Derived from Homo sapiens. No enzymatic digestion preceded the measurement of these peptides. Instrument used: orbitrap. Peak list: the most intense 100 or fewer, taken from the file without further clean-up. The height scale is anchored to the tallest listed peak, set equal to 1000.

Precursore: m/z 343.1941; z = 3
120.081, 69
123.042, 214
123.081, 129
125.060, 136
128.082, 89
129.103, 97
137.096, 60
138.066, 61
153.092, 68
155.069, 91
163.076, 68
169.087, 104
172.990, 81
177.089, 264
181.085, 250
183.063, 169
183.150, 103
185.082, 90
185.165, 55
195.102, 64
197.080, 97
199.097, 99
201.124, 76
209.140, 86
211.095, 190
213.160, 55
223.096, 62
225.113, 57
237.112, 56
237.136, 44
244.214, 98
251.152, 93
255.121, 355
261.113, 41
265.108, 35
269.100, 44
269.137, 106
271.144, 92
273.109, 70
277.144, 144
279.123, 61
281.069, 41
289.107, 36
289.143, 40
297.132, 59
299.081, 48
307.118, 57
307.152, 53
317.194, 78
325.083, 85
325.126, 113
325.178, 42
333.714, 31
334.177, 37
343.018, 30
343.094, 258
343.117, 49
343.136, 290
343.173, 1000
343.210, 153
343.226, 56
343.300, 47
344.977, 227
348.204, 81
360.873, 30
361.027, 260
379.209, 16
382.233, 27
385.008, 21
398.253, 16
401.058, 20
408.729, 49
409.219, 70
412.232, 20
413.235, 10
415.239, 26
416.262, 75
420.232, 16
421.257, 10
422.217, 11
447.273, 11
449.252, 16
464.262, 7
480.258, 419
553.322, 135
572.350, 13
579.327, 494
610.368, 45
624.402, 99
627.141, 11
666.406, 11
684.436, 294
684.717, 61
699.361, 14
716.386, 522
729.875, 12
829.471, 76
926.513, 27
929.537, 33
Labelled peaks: 716.39: y6+; 579.33: y5+; 480.26: y4+; 348.20: int. PLH; 829.47: y7+; 409.22: y3+; 415.24: y7++; 398.25: int. VAAR; 449.25: b4+; 379.21: int. HVAA; 699.36: y6-NH3+; 447.27: int. PLHV; 421.26: a4+
Shortlist:
1. TPLHVAARY [99%]
Elemental formula: C47H74N14O12; Theoretical neutral mass: 1026.5611 Da; Mass error: -0.6 ppm; Intensity explained: 18%; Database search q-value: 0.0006; Measured neutral mass: 1026.560 Da; Residues whose order the peaks leave open: T1-P2, A7-Y9